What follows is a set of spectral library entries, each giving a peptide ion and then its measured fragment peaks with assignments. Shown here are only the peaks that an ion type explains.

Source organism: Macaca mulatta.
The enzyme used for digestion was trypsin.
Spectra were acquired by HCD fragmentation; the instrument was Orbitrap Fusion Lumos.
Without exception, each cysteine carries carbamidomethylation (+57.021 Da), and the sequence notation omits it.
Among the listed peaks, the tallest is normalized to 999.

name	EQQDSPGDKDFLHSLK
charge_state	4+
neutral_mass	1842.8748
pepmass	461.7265
peak_mz	Relative intensity	ion
147.112	418	y(1)
240.098	804	b(2)-H2O
347.230	504	y(3)
419.560	948	y(11)+++
448.570	362	y(12)+++
484.289	495	y(4)
580.309	401	y(10)++
597.372	197	y(5)
628.835	999	y(11)++
672.353	223	y(12)++
729.863	187	y(13)++
859.468	243	y(7)
Confidence: 99%

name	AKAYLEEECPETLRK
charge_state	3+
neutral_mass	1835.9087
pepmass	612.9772
peak_mz	Relative intensity	ion
200.139	279	b(2)
207.113	69	int AY-CO
235.108	121	int AY
243.134	92	int LE
253.166	61	b(3)-H2O
271.177	88	b(3)
348.193	69	int AYL
372.225	285	y(6)++
416.300	55	y(3)
434.243	57	b(4)
452.240	118	y(7)++
517.348	193	y(4)
547.327	74	b(5)
581.285	54	y(9)++
636.800	58	y(10)-H2O++
645.807	71	y(10)++
646.392	95	y(5)
676.370	84	b(6)
702.347	200	y(11)++
725.432	55	y(6)-H2O
743.443	999	y(6)
783.877	167	y(12)++
805.407	104	b(7)
810.382	55	y(13)-H2O++
819.396	512	y(13)++
903.473	257	y(7)
934.454	214	b(8)
1032.514	159	y(8)
1094.489	100	b(9)
1161.554	127	y(9)
1290.602	163	y(10)
1403.689	54	y(11)
Confidence: 99%

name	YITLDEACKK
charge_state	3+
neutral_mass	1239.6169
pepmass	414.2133
peak_mz	Relative intensity	ion
129.102	322	y(1)-H2O
136.076	999	Imm-Y
147.113	84	y(1)
249.160	397	a(2)
432.220	90	y(7)++
435.237	90	y(3)
482.741	116	y(8)++
506.277	103	y(4)
635.318	187	y(5)
750.344	555	y(6)
863.432	140	y(7)
964.470	77	y(8)
Confidence: 99%

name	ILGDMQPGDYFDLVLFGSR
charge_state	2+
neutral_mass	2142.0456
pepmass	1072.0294
peak_mz	Relative intensity	ion
199.180	78	a(2)
260.107	77	int MQ
319.173	89	y(3)
399.223	86	b(4)
417.181	87	int LGDM
466.243	83	y(4)
579.323	127	y(5)
678.393	75	y(6)
791.485	137	y(7)
906.509	77	y(8)
1053.565	71	y(9)
1216.647	169	y(10)
1388.690	79	y(12)
1389.688	80	y(12) iso1
1485.737	999	y(13)
Confidence: 99%